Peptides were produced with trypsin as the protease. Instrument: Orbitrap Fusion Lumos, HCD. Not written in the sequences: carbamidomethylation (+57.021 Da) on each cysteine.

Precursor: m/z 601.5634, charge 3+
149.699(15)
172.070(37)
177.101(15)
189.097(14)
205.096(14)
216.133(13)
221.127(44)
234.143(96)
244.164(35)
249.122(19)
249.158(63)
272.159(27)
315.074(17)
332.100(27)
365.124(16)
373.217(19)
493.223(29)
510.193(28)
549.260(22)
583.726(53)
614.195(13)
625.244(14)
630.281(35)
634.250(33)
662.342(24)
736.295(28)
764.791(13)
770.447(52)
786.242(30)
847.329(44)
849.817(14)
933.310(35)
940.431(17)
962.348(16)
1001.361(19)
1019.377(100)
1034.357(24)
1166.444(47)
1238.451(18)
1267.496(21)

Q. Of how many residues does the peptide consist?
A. 17 residues.

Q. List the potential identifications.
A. NGCGFTFGDGCHGSDSK
Reliability: 0.99
Other possibilities: none

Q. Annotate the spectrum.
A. 172.070 is b2, 177.101 is int(GF-CO), 205.096 is int(GF), 216.133 is y2-H2O, 221.127 is int(FT-CO), 234.143 is y2, 249.122 is int(FT), 315.074 is b3-NH3, 332.100 is b3, 365.124 is int(CGF), 493.223 is y5, 510.193 is y10^2, 583.726 is y11^2, 625.244 is y12-H2O^2, 630.281 is y6, 634.250 is y12^2, 736.295 is y14^2, 847.329 is y8, 962.348 is y9, 1001.361 is y10-H2O, 1019.377 is y10, 1166.444 is y11, 1267.496 is y12

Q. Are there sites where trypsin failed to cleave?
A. The peptide contains none.

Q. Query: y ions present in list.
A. y2, y5, y6, y8, y9, y10, y11, y12 and y14.

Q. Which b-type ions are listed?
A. b2 and b3.